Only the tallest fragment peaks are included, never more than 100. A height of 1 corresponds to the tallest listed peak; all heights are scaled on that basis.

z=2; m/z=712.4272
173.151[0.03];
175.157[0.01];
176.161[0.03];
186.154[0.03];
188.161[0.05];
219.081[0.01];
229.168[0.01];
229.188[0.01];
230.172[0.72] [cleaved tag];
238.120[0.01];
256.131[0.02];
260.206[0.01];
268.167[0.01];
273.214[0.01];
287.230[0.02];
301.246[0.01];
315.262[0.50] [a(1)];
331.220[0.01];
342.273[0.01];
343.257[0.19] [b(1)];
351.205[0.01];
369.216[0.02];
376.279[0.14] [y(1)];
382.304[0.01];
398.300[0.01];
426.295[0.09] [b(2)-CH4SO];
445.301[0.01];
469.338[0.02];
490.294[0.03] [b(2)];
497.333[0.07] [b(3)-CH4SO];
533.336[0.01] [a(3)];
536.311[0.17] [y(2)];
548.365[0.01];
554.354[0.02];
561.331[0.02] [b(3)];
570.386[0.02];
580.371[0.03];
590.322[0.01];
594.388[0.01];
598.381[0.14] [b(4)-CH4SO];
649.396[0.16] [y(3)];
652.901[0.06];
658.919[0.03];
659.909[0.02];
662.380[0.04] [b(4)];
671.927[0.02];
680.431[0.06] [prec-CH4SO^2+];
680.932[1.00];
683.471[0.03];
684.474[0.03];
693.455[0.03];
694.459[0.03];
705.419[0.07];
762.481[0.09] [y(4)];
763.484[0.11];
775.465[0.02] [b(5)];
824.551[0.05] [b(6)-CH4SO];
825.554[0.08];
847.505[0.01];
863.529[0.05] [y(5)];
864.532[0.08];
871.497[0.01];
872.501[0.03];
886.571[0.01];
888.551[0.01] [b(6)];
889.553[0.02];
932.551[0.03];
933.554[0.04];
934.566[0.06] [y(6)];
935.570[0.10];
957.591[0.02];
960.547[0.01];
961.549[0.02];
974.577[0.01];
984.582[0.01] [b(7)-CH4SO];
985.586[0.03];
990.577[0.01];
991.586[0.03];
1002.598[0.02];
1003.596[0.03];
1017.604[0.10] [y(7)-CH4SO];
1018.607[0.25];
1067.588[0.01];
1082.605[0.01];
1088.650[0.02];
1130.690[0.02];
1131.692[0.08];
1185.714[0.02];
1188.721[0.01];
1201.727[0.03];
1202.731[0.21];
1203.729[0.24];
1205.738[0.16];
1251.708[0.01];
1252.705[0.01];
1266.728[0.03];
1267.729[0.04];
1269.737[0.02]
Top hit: (tmt)-IM(ox)ATILC(cam)K(tmt)
Probability correct: 99%
Modified residues: a TMT 6/10/11-plex tag on the N-terminus, oxidation on M2, carbamidomethylation on C7 and a TMT 6/10/11-plex tag on K8 | Theoretical neutral mass: 1422.8344 Da | Share of listed intensity explained: 42% | Bond coverage: 7 of 7 | From protein: Electron transfer flavoprotein alpha/beta-subunit (Dhaf_2775, B8FX80) | Specificity: one end was not made by the enzyme | Order taken from the database: none

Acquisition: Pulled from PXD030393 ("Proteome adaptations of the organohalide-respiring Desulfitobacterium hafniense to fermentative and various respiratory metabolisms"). Sampled organism(s): Desulfitobacterium hafniense DCB-2. The sample: strain: DCB-2; material: cells; extract: OFF-Gel peptide fraction; fraction: 12. The digesting enzyme was trypsin. Instrument and fragmentation method: Orbitrap Fusion Lumos, HCD.